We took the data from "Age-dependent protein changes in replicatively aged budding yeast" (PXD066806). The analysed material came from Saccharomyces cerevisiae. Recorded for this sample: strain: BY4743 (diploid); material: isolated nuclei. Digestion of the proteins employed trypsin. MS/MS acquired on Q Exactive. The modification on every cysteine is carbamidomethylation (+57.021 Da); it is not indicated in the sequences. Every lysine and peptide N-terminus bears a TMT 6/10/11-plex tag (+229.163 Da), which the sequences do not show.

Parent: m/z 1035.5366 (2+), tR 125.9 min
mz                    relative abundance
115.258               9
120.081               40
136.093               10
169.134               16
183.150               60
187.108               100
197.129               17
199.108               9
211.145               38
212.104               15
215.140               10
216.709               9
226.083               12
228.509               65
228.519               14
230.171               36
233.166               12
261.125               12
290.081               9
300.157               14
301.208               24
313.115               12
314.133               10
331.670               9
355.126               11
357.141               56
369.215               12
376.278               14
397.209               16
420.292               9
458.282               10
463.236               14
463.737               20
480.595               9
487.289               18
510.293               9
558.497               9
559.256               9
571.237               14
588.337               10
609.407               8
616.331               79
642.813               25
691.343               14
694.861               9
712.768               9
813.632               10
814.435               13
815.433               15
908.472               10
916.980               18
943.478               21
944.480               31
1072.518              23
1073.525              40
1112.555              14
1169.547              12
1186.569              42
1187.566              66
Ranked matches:
#1 AWEPTEENPIIFNLPA [almost certain]
Modified residues: only the fixed ones | Calculated monoisotopic mass: 2069.0672 Da | Precursor mass error: -4.2 ppm | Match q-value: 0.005 | Observed mass: 2069.059 Da | Termini: one end was not made by the enzyme | Order not fixed by the main ion series: P4-T5, P9-L14, P15-A16
Fragment ions: 187.108 [y2], 616.331 [b3], 1186.569 [b8], 120.081 [imm F], 230.171 [intact tag], 301.208 [b1], 1072.518 [b7], 943.478 [b6], 487.289 [b2], 397.209 [y4-NH3], 571.237 [int. PTEEN], 814.435 [b5], 588.337 [a3]